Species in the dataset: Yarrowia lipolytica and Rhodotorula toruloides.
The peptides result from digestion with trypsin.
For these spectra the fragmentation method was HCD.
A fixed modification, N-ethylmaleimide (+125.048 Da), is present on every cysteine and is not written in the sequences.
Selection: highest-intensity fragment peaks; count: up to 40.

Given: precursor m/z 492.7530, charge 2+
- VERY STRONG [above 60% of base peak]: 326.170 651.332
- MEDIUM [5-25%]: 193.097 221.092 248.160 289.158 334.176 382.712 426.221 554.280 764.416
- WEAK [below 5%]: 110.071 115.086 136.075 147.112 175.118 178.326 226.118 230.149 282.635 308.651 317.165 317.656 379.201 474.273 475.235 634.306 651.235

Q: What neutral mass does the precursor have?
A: It comes to 983.491 Da, via (m/z − 1.00728) × 2.

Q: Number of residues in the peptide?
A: Number of residues: 8.

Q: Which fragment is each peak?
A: y1 (175.12), y2 (289.16), y3 (426.22), y4 (554.28), y5 (651.33), y5++ (326.17), y6 (764.42), y6++ (382.71), b2 (221.09), b3 (334.18), y5-NH3 (634.31), y5-NH3++ (317.66), a2 (193.10), PQ internal (226.12), Imm-H (110.07), Imm-Y (136.08)

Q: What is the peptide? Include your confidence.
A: GYLPQHNR, 0.99

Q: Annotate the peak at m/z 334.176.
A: m/z 334.176 is due to b3, that is, the first 3 residues (GYL), charge 1+.

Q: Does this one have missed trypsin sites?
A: Missed cleavages: none.

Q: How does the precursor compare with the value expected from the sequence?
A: Theoretical m/z 492.7541; mass error -2.3 ppm.

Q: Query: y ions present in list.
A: y1, y2, y3, y4, y5 and y6.